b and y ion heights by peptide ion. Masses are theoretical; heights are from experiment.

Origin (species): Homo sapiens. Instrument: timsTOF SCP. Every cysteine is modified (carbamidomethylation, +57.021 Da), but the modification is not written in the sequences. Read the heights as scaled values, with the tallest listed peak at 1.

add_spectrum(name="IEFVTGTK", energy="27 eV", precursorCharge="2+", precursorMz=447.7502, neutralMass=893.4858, ms2=[(248.160, 0.100, "y2"), (305.182, 0.595, "y3"), (406.230, 0.726, "y4"), (505.298, 0.726, "y5"), (652.366, 0.926, "y6"), (781.409, 1.000, "y7")])

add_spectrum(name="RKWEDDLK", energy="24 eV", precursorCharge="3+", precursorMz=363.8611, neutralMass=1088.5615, ms2=[(260.197, 0.401, "y2"), (285.203, 0.684, "b2"), (300.666, 1.000, "b4^2"), (358.180, 0.059, "b5^2"), (415.693, 0.974, "b6^2"), (471.283, 0.480, "b3"), (490.251, 0.645, "y4"), (600.325, 0.408, "b4"), (619.293, 0.415, "y5"), (715.352, 0.178, "b5"), (830.379, 0.487, "b6")])

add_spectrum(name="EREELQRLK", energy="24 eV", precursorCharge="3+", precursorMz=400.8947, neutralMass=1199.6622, ms2=[(286.151, 0.705, "b2"), (393.193, 0.578, "b6^2"), (393.745, 0.537, "y6^2"), (415.194, 0.180, "b3"), (416.298, 0.471, "y3"), (458.267, 0.402, "y7^2"), (471.244, 0.529, "b7^2"), (527.786, 0.570, "b8^2"), (544.236, 1.000, "b4"), (544.357, 0.471, "y4"), (657.320, 0.184, "b5"), (657.441, 0.209, "y5")])

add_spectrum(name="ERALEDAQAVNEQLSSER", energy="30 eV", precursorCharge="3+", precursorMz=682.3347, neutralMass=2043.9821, ms2=[(391.194, 0.578, "y3"), (424.709, 0.766, "y7^2"), (457.222, 0.760, "b8^2"), (478.226, 0.786, "y4"), (492.741, 0.448, "b9^2"), (566.783, 0.597, "y10^2"), (591.310, 0.448, "y5"), (630.813, 1.000, "y11^2"), (714.342, 0.383, "b6"), (719.368, 0.559, "y6"), (784.389, 0.552, "b14^2"), (785.379, 0.442, "b7"), (827.905, 0.701, "b15^2"), (844.908, 0.831, "y15^2"), (848.411, 0.513, "y7"), (913.437, 0.318, "b8"), (962.454, 0.357, "y8"), (984.474, 0.455, "b9"), (1061.522, 0.338, "y9"), (1083.543, 0.299, "b10"), (1132.559, 0.520, "y10")])

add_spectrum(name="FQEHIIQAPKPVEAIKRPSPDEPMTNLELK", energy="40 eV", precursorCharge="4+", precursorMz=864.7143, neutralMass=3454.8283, ms2=[(260.197, 0.511, "y2"), (276.134, 0.803, "b2"), (405.177, 0.657, "b3"), (473.257, 0.825, "y8^2"), (502.324, 0.934, "y4"), (532.780, 0.139, "b9^2"), (542.236, 0.649, "b4"), (616.366, 0.343, "y5"), (655.320, 0.693, "b5"), (694.888, 0.781, "b12^2"), (717.414, 0.482, "y6"), (896.462, 0.409, "b7"), (934.501, 1.000, "y16^2"), (945.507, 0.599, "y8"), (967.500, 0.248, "b8"), (970.019, 0.336, "y17^2"), (993.568, 0.066, "b17^2"), (1084.075, 0.066, "y19^2"), (1132.601, 0.795, "y20^2")])

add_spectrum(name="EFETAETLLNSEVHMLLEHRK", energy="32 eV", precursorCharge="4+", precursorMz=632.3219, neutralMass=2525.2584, ms2=[(277.118, 0.985, "b2"), (406.161, 0.363, "b3"), (440.273, 0.348, "y3"), (463.766, 0.785, "y7^2"), (532.295, 0.800, "y8^2"), (569.315, 1.000, "y4"), (578.246, 0.645, "b5"), (689.867, 0.355, "y11^2"), (707.288, 0.067, "b6"), (746.888, 0.808, "y12^2"), (795.484, 0.407, "y6"), (803.430, 0.600, "y13^2"), (808.336, 0.504, "b7"), (859.972, 0.600, "y14^2"), (866.398, 0.622, "b15^2"), (910.496, 0.667, "y15^2"), (926.524, 0.400, "y7"), (1162.651, 0.067, "y9")])

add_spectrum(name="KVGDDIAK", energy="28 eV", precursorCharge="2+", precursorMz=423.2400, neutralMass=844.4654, ms2=[(218.150, 0.214, "y2"), (331.234, 0.139, "y3"), (400.219, 0.195, "b4"), (446.261, 0.289, "y4"), (515.246, 0.283, "b5"), (561.288, 0.133, "y5"), (618.309, 1.000, "y6"), (628.330, 0.262, "b6"), (699.367, 0.114, "b7"), (717.378, 0.524, "y7")])

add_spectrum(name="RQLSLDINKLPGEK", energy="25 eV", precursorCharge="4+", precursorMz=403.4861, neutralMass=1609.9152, ms2=[(285.167, 0.669, "b2"), (333.177, 0.759, "y3"), (430.230, 0.956, "y4"), (485.283, 0.634, "b4"), (507.285, 1.000, "y9^2"), (543.314, 0.759, "y5"), (598.367, 0.875, "b5"), (713.394, 0.956, "b6"), (785.452, 0.473, "y7")])